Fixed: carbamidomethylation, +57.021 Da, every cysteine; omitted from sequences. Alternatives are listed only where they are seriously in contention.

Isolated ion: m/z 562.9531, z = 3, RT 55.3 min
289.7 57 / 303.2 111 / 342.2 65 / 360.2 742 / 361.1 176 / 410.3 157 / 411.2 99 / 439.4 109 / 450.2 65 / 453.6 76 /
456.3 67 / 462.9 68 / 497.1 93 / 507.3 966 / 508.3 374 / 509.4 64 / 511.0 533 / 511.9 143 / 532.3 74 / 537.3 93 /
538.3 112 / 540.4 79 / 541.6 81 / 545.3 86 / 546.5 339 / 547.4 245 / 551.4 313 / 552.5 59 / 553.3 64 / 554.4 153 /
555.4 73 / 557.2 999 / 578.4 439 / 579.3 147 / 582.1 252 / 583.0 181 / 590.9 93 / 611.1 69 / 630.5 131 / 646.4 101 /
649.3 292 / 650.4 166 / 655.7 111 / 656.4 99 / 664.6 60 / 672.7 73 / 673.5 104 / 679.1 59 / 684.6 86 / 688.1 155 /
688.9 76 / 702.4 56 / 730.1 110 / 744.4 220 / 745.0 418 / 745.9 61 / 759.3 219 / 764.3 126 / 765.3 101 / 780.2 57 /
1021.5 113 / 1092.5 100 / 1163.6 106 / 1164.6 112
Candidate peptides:
1. QALDKYGFDAAFGGAR (confidence 99%)
Formula: C76H111N21O23
Intensity explained: 59%
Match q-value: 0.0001
Observed mass: 1685.837 Da
Assignments:
- 557.2: p-H2O+++
- 507.3: y5
- 360.2: y4
- 511.0: b9-H2O++
- 578.4: y6
- 508.3: y5 isotope
- 546.5: b10-H2O++
- 649.3: y7
- 744.4: y14++
- 361.1: y4 isotope
- 410.3: b4-H2O
- 688.1: y13++
- 579.3: y6 isotope
- 630.5: y12++
- 764.3: y8
- 1021.5: b9-NH3
- 538.3: b5-H2O
- 303.2: y3
- 1092.5: b10-NH3
- 590.9: b11++
- 456.3: y9++
- 342.2: y4-H2O
- 664.6: b12++
- 289.7: y6++
- 702.4: b6-NH3

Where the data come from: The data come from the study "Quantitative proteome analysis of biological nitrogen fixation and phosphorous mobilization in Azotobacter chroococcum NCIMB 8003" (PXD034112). Recorded for this sample: organism: Azotobacter chroococcum; strain: NCIMB 8003; material: cells. Proteins were digested with trypsin. Which instrument and fragmentation? Orbitrap Fusion and CID. Expect fragment mass errors of up to 0.5 m/z.